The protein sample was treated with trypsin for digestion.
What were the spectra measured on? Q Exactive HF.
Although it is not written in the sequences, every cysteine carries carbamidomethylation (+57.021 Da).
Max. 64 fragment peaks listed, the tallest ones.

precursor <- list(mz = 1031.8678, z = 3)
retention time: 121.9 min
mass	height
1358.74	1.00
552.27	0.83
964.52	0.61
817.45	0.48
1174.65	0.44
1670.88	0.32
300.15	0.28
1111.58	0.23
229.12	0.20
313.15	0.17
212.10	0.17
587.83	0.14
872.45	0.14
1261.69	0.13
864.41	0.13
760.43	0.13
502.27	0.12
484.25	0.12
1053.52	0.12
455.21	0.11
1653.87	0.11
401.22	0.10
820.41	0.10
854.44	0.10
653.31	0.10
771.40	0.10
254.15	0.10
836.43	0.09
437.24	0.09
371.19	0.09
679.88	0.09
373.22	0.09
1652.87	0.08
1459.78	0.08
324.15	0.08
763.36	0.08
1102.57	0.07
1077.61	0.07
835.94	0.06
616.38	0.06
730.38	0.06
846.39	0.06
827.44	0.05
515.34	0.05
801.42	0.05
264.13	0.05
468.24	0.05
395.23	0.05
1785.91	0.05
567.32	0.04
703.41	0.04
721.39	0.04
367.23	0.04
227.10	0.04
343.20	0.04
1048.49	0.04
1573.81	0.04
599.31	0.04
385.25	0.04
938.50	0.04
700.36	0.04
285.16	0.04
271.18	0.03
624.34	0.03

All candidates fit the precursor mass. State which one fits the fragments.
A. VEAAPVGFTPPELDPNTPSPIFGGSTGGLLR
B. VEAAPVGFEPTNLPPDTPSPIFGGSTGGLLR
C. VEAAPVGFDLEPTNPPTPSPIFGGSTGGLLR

VEAAPVGFTPPELDPNTPSPIFGGSTGGLLR, listed as A. b and y ions that find a matching peak: 24 for A, 21 for B and 22 for C.

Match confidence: secure
Fragment assignments:
- 212.10: int(PN)
- 227.10: int(PE)
- 229.12: b2
- 254.15: int(PVG)
- 271.18: y2-NH3
- 300.15: b3
- 313.15: int(PNT)
- 324.15: int(PPE)
- 343.20: a4
- 371.19: b4
- 395.23: int(PSPI)
- 401.22: int(PVGF)
- 437.24: int(PPEL)
- 455.21: int(PELD)
- 468.24: b5
- 502.27: int(PVGFT)
- 552.27: int(PPELD)
- 567.32: b6
- 587.83: y12++
- 616.38: y6
- 624.34: b7
- 679.88: y14++
- 703.41: y7
- 721.39: y15-H2O++
- 760.43: y8
- 771.40: b8
- 817.45: y9
- 835.94: y17++
- 854.44: b9-H2O
- 872.45: b9
- 964.52: y10
- 1077.61: y11
- 1102.57: y22-H2O++
- 1111.58: y22++
- 1174.65: y12
- 1261.69: y13
- 1358.74: y14
- 1459.78: y15
- 1652.87: y17-H2O
- 1653.87: y17-H2O iso1
- 1670.88: y17
- 1785.91: y18